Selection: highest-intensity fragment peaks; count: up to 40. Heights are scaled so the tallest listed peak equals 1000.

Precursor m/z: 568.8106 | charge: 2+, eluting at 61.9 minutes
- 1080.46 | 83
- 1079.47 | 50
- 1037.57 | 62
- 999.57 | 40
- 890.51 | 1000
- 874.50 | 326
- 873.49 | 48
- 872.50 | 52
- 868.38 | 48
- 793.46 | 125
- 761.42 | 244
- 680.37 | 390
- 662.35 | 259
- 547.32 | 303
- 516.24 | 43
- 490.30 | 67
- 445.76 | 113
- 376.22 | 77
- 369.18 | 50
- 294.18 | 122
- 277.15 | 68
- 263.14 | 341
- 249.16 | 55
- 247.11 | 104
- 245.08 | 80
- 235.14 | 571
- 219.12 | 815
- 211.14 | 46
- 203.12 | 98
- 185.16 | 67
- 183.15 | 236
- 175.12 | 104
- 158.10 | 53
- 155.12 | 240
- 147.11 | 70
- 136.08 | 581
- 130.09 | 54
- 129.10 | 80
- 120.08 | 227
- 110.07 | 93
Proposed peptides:
* M(ox)VPIGTIFSR | fairly high, 90%
Mods: oxidation on M1; Monoisotopic mass: 1135.6060 Da; Precursor error: +0.6 ppm; Matched intensity: 44%; Bonds covered: 4 of 9; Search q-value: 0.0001; Organism: Dehalobacter restrictus; Precursor neutral mass: 1135.607 Da
Ions assigned: y8 (890.51), a2 (219.12), y6 (680.37), internal-PI-CO (183.15), imm. F (120.08), y7 (793.46), y8(2+) (445.76), y1 (175.12), b2 (247.11), y8-H2O (872.50), y8-NH3 (873.49), internal-PI (211.14)
Likely interfering peptide: VYLVDGPVFK (2+, m/z 568.82): y1 (147.11), b2 (263.14), y2 (294.18), b3 (376.22), y4 (490.30), y5 (547.32), y6 (662.35), y7 (761.42), y8 (874.50), y9 (1037.57)

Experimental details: The origin of the sample is Dehalobacter restrictus. Protease used: trypsin. Fragmentation by HCD; spectra measured on Orbitrap Exploris 480.